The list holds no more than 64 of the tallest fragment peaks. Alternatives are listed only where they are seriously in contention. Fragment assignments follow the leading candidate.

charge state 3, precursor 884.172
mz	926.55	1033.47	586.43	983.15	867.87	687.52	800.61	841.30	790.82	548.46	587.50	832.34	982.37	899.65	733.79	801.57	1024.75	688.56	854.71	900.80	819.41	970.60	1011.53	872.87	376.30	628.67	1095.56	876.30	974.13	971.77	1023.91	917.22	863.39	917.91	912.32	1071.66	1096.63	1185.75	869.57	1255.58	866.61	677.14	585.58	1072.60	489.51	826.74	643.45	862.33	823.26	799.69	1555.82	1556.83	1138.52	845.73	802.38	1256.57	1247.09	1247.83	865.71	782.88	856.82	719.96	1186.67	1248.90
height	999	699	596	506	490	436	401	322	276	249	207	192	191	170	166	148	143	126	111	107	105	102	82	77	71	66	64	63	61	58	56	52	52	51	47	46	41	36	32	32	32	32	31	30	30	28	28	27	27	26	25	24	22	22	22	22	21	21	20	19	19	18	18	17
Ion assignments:
- 376.30: y1 +K[TMT6plex]
- 489.51: y2 +L
- 586.43: y3 +P
- 687.52: y4 +T
- 800.61: y5 +I
- 899.65: y6 +V
- 970.60: y7 +A
- 1071.66: y8 +T
- 1185.75: y9 +N
- 1555.82: y12 +C[Carbamidomethyl]PL
- 1095.56: b5
- 548.46: b5^2
- 1255.58: b6 +C[Carbamidomethyl]
- 733.79: b8^2 +PL
- 790.82: b9^2 +N
- 841.30: b10^2 +T
- 982.37: b13^2 +AVI
- 1033.47: b14^2 +T
- 832.34: b10-18^2 or b10-17^2
- 688.56: y4 iso1
- 801.57: y5 iso1
- 900.80: y6 iso1
- 971.77: y7 iso1
- 1096.63: b5 iso1
- 1186.67: y9 iso1
- 1256.57: b6 iso1
- 1556.83: y12 iso1
Possible sequences:
1. [TMT6plex]-K[TMT6plex]YETDC[Carbamidomethyl]PLNTAVITPLK[TMT6plex] - 99%
Mods: a TMT 6/10/11-plex tag on the N-terminus, a TMT 6/10/11-plex tag on K1, carbamidomethylation on C6 and a TMT 6/10/11-plex tag on K17
Chemical formula: C111[13C]12H203N24[15N]3O34S
Backbone bonds with an ion: 11 of 16
Source protein: Eukaryotic translation initiation factor 3 subunit I (TIF34, P40217)
Protein positions: 233-249
Precursor neutral mass: 2649.494 Da

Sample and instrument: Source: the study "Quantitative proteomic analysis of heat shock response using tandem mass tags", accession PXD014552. The sample material stems from Saccharomyces cerevisiae. Conditions of this sample: run type: fraction series; method: TMT 2-plex, multinotch SPS-MS3, Orbitrap Fusion; fraction: super-fraction 12. Fragments were measured at unit resolution, so match them within 0.5 m/z.